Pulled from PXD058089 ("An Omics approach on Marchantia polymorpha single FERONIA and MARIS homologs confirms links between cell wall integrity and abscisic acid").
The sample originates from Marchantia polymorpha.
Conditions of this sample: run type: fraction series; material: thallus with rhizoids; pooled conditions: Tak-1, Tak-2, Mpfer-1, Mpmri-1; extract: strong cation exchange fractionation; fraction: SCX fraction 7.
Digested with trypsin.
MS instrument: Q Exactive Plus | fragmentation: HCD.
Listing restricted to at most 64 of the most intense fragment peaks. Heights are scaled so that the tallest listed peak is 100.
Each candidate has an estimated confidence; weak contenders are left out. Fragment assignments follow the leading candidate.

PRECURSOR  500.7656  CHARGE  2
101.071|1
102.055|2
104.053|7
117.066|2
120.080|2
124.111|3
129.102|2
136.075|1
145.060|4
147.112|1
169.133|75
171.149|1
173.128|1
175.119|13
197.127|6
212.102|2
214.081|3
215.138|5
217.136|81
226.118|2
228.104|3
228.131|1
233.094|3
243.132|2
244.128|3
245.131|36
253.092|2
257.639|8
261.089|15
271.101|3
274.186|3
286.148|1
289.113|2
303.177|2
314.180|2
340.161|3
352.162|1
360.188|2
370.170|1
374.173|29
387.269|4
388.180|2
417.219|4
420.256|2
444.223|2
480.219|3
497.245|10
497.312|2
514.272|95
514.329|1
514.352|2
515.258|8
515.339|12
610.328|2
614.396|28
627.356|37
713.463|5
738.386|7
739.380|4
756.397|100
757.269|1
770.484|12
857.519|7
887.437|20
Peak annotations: 756.397 (y6); 514.272 (y4); 217.136 (a2); 627.356 (y5); 245.131 (b2); 374.173 (b3); 887.437 (y7); 261.089 (int ME); 175.119 (y1); 497.245 (y4-NH3); 257.639 (y4++); 738.386 (y6-H2O); 104.053 (imm M); 215.138 (int EL-CO); 417.219 (y3); 233.094 (int ME-CO); 340.161 (int PNQ); 314.180 (y5++); 303.177 (y2); 212.102 (int PN); 610.328 (y5-NH3); 243.132 (int EL); 102.055 (imm E); 444.223 (y7++); 286.148 (y2-NH3); 101.071 (imm Q)
ID: LMELPNQR [99%]
Calculated mass: 999.5172 Da | Intensity explained: 69% | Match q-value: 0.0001 | Order not fixed by the main ion series: none
Likely interfering peptide: GSSGVVQLVR/2 at m/z 501.29, with 145.060 (b2); 274.186 (y2); 289.113 (b4); 387.269 (y3); 388.180 (b5); 614.396 (y5); 713.463 (y6); 770.484 (y7); 857.519 (y8)